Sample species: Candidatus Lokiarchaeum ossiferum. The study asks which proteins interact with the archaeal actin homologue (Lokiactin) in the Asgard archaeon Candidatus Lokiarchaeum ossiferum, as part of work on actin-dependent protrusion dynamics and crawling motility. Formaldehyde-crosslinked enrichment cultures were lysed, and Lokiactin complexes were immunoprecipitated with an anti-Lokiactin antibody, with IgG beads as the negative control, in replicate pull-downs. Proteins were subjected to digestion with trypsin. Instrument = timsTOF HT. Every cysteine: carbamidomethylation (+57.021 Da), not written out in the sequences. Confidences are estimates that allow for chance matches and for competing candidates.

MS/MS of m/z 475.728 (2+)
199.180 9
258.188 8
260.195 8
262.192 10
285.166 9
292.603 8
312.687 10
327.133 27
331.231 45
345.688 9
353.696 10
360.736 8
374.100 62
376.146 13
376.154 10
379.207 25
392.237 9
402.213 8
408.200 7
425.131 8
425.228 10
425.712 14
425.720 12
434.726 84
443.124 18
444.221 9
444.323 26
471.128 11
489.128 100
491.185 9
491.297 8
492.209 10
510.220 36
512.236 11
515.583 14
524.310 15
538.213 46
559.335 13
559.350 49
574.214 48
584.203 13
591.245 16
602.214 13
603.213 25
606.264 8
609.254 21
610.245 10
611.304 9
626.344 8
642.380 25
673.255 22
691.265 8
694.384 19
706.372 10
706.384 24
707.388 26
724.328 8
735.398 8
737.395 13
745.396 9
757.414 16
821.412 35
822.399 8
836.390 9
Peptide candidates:
- EDM[Oxidation]DLAIK - 0.99
PTMs: oxidation on M3
Matched intensity: 36%
Cleavages seen: 6 of 7
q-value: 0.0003
Organism: Candidatus Lokiarchaeum
Fragment ions: 489.128 (b(4)-H2O+), 374.100 (b(3)-H2O+), 559.350 (y(5)+), 331.231 (y(3)+), 821.412 (y(7)+), 444.323 (y(4)+), 706.384 (y(6)+), 673.255 (b(6)-H2O+), 757.414 (y(7)-CH4SO+), 602.214 (b(5)-H2O+), 353.696 (y(6)++), 376.154 (internal-M[Oxidation]DL), 491.185 (internal-DM[Oxidation]DL), 691.265 (b(6)+), 260.195 (y(2)+)